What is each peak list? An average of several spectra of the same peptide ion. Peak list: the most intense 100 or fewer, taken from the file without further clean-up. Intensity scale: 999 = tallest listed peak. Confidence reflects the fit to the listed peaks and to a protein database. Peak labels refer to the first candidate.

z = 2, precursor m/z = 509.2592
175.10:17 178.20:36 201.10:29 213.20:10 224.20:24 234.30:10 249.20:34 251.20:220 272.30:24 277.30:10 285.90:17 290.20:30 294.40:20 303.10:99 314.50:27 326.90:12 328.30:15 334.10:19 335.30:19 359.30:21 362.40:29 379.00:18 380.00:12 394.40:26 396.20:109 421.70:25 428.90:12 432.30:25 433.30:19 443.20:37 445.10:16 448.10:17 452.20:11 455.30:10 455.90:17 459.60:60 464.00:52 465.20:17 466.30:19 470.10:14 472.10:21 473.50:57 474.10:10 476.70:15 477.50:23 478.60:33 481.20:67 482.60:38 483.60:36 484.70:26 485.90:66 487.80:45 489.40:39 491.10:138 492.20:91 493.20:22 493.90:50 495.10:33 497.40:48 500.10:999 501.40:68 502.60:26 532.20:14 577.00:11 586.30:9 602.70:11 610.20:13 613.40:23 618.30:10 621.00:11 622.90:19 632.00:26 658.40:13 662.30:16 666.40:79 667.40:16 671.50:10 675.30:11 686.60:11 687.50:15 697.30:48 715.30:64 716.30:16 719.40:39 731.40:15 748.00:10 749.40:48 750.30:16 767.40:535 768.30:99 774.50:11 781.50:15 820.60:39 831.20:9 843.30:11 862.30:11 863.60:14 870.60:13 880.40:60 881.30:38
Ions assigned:
303.10	y2
432.30	y3
666.40	y5
767.40	y6
880.40	y7
251.20	b2
715.30	b6
749.40	y6-H2O
481.20	b4-H2O
697.30	b6-H2O
500.10	prec-H2O²⁺
667.40	y5 iso1
716.30	b6 iso1
750.30	y6-H2O iso1
768.30	y6 iso1
881.30	y7 iso1
Hits: {"HLTFSEQR": "confident, 99%"}
PTMs: none
Explained intensity: 53%
Backbone bonds with an ion: 5 of 7
Residues the ladder does not order: F4-S5, Q7-R8

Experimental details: Species sampled: Schizosaccharomyces pombe. Fragmentation was carried out by CID. Fragment masses are of low resolution, good to about 0.5 m/z.